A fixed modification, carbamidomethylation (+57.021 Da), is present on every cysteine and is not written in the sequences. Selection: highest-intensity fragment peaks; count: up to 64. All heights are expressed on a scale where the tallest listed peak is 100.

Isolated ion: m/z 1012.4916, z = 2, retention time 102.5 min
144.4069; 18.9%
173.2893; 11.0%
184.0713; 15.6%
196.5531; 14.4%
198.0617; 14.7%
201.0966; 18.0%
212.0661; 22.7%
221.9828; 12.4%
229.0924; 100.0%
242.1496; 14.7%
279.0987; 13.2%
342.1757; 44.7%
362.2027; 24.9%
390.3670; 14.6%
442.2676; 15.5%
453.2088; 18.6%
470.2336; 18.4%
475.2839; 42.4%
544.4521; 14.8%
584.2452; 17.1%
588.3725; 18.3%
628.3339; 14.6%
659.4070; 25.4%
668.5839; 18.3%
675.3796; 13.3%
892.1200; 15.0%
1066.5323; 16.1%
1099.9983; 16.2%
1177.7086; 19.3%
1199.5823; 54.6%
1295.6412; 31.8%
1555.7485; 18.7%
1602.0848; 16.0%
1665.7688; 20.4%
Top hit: NNIQMQTQDYEALLNTK - very strong, 99%
Molecular formula: C85H138N24O31S
Calculated mass: 2022.9681 Da
Mass error: +0.3 ppm
Matched intensity: 60%
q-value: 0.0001
Measured neutral mass: 2022.969 Da
Residues the ladder does not order: M5-Q6, T7-Q8, D9-E11, N15-K17
Assignments: 201.0966 = a(2), 212.0661 = b(2)-17, 229.0924 = b(2), 242.1496 = IQ internal, 279.0987 = DY internal, 342.1757 = b(3), 362.2027 = y(3), 442.2676 = LLNT internal, 453.2088 = b(4)-17, 470.2336 = b(4), 475.2839 = y(4), 584.2452 = b(5)-17, 588.3725 = y(5), 659.4070 = y(6), 1066.5323 = y(9), 1295.6412 = y(11), 1665.7688 = y(14)-17

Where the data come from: Organism of origin: Sparus aurata. Sample conditions: material: liver; trial: net handling; time: 45 days. Protein digestion was performed with trypsin. Instrument | Q Exactive.